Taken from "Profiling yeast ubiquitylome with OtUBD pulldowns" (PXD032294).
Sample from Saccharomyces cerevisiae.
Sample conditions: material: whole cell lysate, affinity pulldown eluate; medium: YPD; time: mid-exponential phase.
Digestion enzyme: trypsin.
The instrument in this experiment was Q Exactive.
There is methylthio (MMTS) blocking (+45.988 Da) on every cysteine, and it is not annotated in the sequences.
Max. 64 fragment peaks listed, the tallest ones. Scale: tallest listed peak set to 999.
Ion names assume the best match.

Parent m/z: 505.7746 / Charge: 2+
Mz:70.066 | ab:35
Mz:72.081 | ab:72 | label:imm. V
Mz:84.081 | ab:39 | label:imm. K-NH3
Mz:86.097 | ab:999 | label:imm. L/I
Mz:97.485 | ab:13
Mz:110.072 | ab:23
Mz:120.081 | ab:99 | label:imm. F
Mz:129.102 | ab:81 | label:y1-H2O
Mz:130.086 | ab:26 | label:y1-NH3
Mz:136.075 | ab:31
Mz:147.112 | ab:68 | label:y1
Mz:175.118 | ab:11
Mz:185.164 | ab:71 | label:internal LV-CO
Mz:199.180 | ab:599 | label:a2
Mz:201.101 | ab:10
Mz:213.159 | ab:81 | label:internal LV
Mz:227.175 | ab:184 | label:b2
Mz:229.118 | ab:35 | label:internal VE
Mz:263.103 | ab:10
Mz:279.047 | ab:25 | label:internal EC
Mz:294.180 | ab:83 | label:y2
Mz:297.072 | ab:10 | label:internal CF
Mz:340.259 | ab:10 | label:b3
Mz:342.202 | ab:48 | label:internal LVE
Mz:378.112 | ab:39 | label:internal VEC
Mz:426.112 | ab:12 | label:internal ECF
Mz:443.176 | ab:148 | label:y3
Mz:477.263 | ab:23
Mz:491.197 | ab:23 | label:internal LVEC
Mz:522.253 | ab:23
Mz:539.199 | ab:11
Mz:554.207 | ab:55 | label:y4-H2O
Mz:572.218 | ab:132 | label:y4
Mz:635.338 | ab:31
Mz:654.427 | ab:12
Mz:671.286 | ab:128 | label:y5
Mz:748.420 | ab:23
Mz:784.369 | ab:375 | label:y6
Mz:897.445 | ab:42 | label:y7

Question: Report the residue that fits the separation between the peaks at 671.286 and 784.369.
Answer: A residue mass of 113.084, that of leucine or isoleucine (L/I), matches the observed gap of 113.083.

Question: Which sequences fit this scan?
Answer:
1. LILVECFK | secure

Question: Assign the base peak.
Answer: mz=86.097; ion=imm. L/I; description=the immonium ion of leucine or isoleucine

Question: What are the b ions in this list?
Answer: b2 and b3.

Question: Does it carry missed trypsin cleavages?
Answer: The peptide contains none.

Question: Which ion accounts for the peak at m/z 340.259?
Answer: At m/z 340.259 the ion is b3, which denotes the first 3 residues (LIL), charge 1+.